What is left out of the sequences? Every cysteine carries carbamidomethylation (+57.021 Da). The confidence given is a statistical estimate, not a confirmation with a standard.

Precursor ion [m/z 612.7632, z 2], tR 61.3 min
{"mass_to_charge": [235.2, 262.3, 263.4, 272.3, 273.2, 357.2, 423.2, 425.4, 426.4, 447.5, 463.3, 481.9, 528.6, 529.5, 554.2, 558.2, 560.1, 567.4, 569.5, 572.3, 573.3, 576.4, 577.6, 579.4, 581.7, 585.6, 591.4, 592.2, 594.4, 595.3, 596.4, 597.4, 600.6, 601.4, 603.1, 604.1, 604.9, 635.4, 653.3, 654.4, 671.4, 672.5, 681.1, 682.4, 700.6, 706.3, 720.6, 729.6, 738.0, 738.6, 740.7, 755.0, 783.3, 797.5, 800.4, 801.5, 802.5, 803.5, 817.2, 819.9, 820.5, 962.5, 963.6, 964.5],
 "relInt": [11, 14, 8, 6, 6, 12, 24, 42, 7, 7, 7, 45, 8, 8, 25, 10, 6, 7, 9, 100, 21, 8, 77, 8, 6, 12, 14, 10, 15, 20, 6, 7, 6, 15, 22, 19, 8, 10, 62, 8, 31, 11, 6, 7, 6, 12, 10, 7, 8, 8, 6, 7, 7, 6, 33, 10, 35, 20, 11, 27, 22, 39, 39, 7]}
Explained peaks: 262.3 = y2, 425.4 = y3, 572.3 = y4, 671.4 = y5, 802.5 = y6, 962.5 = y7, 481.9 = y7²⁺, 423.2 = b3, 554.2 = b4, 653.3 = b5, 800.4 = b6, 635.4 = b5-H2O, 235.2 = a2, 426.4 = y3 13C, 573.3 = y4 13C, 672.5 = y5 13C, 801.5 = b6 13C, 803.5 = y6 13C
Top candidate: DFCMVFYSR
Confidence in the match: near certain
PTMs: only the fixed ones
Calculated monoisotopic mass: 1223.5104 Da
Matched intensity: 50%
Cleavages seen: 6 of 8
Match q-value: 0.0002
Source protein: Kinesin-like protein KIF1A (Kif1a, P33173)
Species: Mus musculus
Precursor neutral mass: 1223.512 Da
Residues the ladder does not order: D1-F2, S8-R9

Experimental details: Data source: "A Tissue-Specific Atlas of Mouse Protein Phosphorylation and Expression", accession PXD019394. This sample is of Mus musculus origin. The sample: run type: fraction series; material: brain; extract: whole proteome, in-gel tryptic digest; fraction: 3. Enzymatic digestion was performed using trypsin. Measured on LTQ Orbitrap (CID). Expect fragment mass errors of up to 0.5 m/z.